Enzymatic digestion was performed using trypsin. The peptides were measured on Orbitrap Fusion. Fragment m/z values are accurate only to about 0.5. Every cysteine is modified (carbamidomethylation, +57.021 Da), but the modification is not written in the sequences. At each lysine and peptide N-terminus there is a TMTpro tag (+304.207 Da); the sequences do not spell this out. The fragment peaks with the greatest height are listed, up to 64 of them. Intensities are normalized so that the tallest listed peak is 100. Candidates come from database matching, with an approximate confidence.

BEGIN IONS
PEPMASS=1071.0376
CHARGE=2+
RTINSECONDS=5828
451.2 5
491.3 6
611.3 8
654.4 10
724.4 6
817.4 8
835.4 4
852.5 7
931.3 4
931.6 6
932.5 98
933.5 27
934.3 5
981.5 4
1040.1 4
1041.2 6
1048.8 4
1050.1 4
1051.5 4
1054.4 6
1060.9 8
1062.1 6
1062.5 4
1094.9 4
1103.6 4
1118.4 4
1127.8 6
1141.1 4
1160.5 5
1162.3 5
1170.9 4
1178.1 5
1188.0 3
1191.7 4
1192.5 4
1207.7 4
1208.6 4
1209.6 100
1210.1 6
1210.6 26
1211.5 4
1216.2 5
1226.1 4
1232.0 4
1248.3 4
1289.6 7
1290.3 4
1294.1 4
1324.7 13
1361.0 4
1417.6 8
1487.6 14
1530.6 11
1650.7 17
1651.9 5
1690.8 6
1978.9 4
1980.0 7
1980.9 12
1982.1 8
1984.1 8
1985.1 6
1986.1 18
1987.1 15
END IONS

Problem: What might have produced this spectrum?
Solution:
* WYYDPMEQICK (99%)

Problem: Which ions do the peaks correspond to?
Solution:
| m/z | ion |
|---|---|
| 451.2 | y1 |
| 611.3 | y2 |
| 724.4 | y3 |
| 852.5 | y4 |
| 981.5 | y5 |
| 1209.6 | y7 |
| 1324.7 | y8 |
| 1487.6 | y9 |
| 1650.7 | y10 |
| 491.3 | b1 |
| 654.4 | b2 |
| 817.4 | b3 |
| 932.5 | b4 |
| 1160.5 | b6 |
| 1289.6 | b7 |
| 1417.6 | b8 |
| 1530.6 | b9 |
| 1690.8 | b10 |
| 835.4 | y4-NH3 |
| 1191.7 | y7-H2O |
| 933.5 | b4 M+1 |
| 1651.9 | y10 M+1 |

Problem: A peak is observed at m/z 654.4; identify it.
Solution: The m/z 654.4 peak is b2, meaning the first 2 residues (WY), charge 1+.